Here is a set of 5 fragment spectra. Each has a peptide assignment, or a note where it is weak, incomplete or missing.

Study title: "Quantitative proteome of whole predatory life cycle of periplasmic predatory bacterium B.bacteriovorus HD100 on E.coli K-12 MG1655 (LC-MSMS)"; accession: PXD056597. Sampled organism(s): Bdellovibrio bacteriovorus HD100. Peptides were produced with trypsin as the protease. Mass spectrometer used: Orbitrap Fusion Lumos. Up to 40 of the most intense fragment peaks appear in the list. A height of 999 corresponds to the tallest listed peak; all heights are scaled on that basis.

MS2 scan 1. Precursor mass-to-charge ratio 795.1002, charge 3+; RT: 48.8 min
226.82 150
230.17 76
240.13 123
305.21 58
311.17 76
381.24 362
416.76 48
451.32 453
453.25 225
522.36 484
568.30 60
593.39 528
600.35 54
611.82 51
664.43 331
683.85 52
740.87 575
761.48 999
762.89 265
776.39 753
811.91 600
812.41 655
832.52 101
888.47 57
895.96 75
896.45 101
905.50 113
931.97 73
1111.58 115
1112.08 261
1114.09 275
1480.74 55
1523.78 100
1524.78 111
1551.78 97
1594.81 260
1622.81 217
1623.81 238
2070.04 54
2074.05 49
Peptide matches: {"(+304.21)-VTREDVMSSGGGAAPAAAK(+304.21)": 0.99}
Modifications: a TMTpro tag on the N-terminus and a TMTpro tag on K19 | Mass error: -1.5 ppm | Bond coverage: 11 of 18 | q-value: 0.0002 | Source protein: Dihydrolipoamide acetyltransferase component of pyruvate dehydrogenase complex (pdhC, Q6MPR6)
Ions assigned: {"240.13": "int(AAP)", "305.21": "cleaved tag", "311.17": "int(AAPA)", "381.24": "y5 2+", "416.76": "y6 2+", "451.32": "y1", "453.25": "b5 2+", "522.36": "y2", "568.30": "b7 2+", "593.39": "y3", "611.82": "b8 2+", "664.43": "y4", "683.85": "b10 2+", "740.87": "b12 2+", "761.48": "y5", "776.39": "b13 2+", "811.91": "b14 2+", "812.41": "b14 2+ isotope", "832.52": "y6", "888.47": "b5-NH3", "895.96": "b16 2+", "896.45": "b16 2+ isotope", "905.50": "b5", "1480.74": "b12", "1523.78": "a13", "1524.78": "a13 isotope", "1551.78": "b13", "1594.81": "a14", "1622.81": "b14", "1623.81": "b14 isotope"}

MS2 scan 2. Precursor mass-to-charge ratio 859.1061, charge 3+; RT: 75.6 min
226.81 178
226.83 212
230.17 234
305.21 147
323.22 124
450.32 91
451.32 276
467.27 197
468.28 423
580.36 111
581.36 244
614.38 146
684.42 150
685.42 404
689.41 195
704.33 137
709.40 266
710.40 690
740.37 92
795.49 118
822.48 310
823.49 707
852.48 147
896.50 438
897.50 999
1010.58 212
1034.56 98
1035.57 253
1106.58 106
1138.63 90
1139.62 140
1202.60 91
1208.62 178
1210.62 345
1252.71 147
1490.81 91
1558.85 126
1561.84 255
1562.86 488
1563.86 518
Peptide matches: {"(+304.21)-VGLDYMTLGQSSTTLSGGEAQR": 0.60}
Ions assigned: {"305.21": "cleaved tag", "689.41": "b4", "704.33": "y7", "852.48": "b5"}

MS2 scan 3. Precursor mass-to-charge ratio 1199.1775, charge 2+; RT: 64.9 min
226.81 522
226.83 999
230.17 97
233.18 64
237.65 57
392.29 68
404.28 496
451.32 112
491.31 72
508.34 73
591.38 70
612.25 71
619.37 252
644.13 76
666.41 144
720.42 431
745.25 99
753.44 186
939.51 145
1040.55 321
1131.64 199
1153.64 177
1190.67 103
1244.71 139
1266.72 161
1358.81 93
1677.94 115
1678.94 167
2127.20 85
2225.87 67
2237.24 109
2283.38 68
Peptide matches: {"(+304.21)-VSQTPTNVLITGESGTGK(+304.21)": 0.99}
Modifications: a TMTpro tag on the N-terminus and a TMTpro tag on K18 | Mass error: -0.1 ppm | Bond coverage: 12 of 17 | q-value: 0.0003 | Source protein: Regulator protein pilR (pilR, Q6MMW0)
Ions assigned: {"404.28": "b1", "451.32": "y1", "491.31": "b2", "508.34": "y2", "591.38": "a3", "619.37": "b3", "666.41": "y4", "720.42": "b4", "753.44": "y5", "939.51": "y7", "1040.55": "y8", "1131.64": "b8", "1153.64": "y9", "1190.67": "parent-NH3 2+", "1244.71": "b9", "1266.72": "y10", "1677.94": "y14", "1678.94": "y14 isotope"}

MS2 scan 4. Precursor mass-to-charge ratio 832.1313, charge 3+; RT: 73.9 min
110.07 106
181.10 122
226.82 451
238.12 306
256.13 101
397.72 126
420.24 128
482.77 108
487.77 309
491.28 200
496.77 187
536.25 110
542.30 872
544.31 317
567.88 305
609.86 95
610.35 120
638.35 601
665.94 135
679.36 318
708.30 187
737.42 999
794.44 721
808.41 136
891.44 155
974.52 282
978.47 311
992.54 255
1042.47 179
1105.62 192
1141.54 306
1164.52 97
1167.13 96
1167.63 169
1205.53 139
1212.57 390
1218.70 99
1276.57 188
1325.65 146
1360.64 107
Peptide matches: {"(+304.21)-IK(+304.21)VANPVVELDGDEMTR": 0.90}
Modifications: a TMTpro tag on the N-terminus and a TMTpro tag on K2 | Mass error: -1.5 ppm | Bond coverage: 4 of 16 | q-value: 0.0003 | Source protein: Isocitrate dehydrogenase [NADP] (icdA, Q6MH39)
Ions assigned: {"536.25": "y4", "567.88": "b5 2+", "665.94": "b7 2+", "708.30": "y6", "1164.52": "y10", "1360.64": "y12"}
Further peaks fit a co-eluting peptide: (+304.21)-DAFVGPTLIAYSM(+15.99)EHPGAAAR, 3+, precursor 832.09. Ions: b2 491.28, y6 542.30, b3 638.35, y7 679.36, b4 737.42, b5 794.44, y8 808.41, b7 992.54, y10 1042.47, b8 1105.62, y11 1205.53, b9 1218.70, y12 1276.57

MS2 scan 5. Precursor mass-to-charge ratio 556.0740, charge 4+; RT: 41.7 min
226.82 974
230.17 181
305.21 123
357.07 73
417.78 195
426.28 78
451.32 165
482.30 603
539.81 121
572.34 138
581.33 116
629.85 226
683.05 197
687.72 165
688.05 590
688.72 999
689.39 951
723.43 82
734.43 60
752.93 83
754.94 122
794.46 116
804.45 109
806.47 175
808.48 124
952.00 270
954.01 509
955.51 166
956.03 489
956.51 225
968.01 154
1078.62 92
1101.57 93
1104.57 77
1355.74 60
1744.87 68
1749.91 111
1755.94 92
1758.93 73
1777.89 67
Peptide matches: {"(+304.21)-NK(+304.21)YEDEINK(+304.21)R": 0.85}
Modifications: a TMTpro tag on the N-terminus, a TMTpro tag on K2 and a TMTpro tag on K9 | Mass error: -0.7 ppm | Bond coverage: 5 of 9 | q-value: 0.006
Ions assigned: {"305.21": "cleaved tag", "417.78": "y4 2+", "426.28": "b2 2+", "482.30": "y5 2+", "539.81": "y6 2+", "572.34": "b4 2+", "629.85": "b5 2+", "683.05": "b9 3+", "1078.62": "y6"}